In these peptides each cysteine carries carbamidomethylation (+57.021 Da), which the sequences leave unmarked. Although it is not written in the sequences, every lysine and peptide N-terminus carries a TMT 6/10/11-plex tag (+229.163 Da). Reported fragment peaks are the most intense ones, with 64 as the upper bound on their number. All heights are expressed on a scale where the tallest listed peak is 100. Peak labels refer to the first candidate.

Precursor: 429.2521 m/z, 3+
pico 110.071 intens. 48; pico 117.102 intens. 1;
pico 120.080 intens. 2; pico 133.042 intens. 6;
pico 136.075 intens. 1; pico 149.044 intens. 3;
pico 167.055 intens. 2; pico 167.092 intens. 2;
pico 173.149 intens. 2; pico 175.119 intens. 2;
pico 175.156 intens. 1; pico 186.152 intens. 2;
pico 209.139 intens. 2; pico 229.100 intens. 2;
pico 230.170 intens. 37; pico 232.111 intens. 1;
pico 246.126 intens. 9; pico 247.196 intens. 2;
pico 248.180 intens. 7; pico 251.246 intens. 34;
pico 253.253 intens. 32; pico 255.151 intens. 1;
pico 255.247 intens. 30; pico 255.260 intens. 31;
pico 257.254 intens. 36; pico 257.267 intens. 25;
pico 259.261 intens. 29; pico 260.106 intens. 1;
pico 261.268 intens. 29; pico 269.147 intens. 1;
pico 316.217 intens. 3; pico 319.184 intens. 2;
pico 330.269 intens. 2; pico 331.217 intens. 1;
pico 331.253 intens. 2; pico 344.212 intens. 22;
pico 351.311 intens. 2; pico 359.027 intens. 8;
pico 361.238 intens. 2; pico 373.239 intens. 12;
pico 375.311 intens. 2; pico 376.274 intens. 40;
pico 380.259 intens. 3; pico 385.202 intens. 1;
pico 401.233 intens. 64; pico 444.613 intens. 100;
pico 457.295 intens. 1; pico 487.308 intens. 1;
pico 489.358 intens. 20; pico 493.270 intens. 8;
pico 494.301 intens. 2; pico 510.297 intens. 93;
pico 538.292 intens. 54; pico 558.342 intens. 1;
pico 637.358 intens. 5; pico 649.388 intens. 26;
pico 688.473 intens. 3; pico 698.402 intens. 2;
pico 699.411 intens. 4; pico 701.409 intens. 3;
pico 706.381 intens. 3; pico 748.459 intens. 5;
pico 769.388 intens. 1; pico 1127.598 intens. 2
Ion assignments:
* 376.27 = y1+ +K
* 489.36 = y2+ +I
* 649.39 = y3+ +C
* 748.46 = y4+ +V
* 344.21 = b1+ +N
* 401.23 = b2+ +G
* 538.29 = b3+ +H
* 637.36 = b4+ +V
* 319.18 = b4++
* 316.22 = a1+
* 373.24 = a2+
* 510.30 = a3+
* 232.11 = int. VC-CO
* 260.11 = int. VC
* 110.07 = Imm-H
* 133.04 = Imm-C(cam)
* 230.17 = whole tag
Peptide candidates: {"NGHVCIK": "99%"}
Chemical formula: C50[13C]8H98N14[15N]2O14S | Calculated mass: 1284.7378 Da | Explained intensity: 50% | Cleavages seen: 6 of 6 | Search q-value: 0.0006 | Organism: Mytilus galloprovincialis | Neutral mass: 1284.734 Da

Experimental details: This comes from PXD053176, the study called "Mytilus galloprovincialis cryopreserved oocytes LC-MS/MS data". The sample was prepared from Mytilus galloprovincialis. Conditions of this sample: material: oocytes; multiplexed conditions: seawater control, DMSO 1.5 M, ethylene glycol 1.5 M, each cryoprotectant with flash freezing or monitored slow freezing; fraction: 5. The digesting enzyme was trypsin. Mass spectrometer used: LTQ Orbitrap Elite.